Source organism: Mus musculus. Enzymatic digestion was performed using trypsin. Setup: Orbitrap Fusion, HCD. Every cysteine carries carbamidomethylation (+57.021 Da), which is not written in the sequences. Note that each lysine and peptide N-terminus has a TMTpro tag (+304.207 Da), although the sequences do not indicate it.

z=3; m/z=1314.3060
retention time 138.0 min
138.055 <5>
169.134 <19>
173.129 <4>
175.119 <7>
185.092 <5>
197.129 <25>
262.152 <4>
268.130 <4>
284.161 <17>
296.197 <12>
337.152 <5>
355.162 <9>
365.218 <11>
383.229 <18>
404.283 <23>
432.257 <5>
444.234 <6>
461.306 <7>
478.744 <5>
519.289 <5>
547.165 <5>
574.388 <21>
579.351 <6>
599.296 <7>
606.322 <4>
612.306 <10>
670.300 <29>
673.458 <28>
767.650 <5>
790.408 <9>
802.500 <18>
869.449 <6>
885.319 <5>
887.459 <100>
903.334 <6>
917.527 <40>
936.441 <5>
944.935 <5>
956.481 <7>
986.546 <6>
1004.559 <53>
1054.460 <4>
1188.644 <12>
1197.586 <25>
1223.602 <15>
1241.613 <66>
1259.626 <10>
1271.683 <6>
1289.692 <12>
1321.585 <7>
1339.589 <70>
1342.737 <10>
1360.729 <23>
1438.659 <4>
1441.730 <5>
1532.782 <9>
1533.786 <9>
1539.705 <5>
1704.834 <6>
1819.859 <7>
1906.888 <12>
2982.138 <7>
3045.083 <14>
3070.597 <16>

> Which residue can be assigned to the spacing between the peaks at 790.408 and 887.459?
A residue mass of 97.053, that of proline (P), matches the observed gap of 97.051.

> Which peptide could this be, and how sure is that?
1. VGLVEDSPSTAGDGDDSPVVSLTVPSTS[Phospho]PPSSSGLSR (prob. 0.99)

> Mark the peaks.
y1 = 175.12 | y2 = 262.15 | y4 = 432.26 | y5 = 519.29 | y6 = 606.32 | y8 = 790.41 | y9 = 887.46 | y9^2 = 444.23 | y10 = 1054.46 | y13 = 1339.59 | y13^2 = 670.30 | y14 = 1438.66 | y15 = 1539.71 | b1 = 404.28 | b2 = 461.31 | b3 = 574.39 | b4 = 673.46 | b5 = 802.50 | b6 = 917.53 | b7 = 1004.56 | b9 = 1188.64 | b10 = 1289.69 | b11 = 1360.73 | b13 = 1532.78 | b15 = 1704.83 | b16 = 1819.86 | b17 = 1906.89 | y9-H2O = 869.45 | y10-H3PO4 = 956.48 | y10-H3PO4^2 = 478.74 | y13-H3PO4 = 1241.61 | y13-H2O = 1321.59 | y15-H3PO4 = 1441.73 | b7-H2O = 986.55 | b10-H2O = 1271.68 | PV-CO internal = 169.13 | SP internal = 185.09 | PV internal = 197.13 | SPV internal = 284.16 | PVV internal = 296.20 | SPVV internal = 383.23 | b13 isotope = 1533.79

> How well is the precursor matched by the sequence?
The calculated value is m/z 1314.3006, and the resulting error is +4.1 ppm.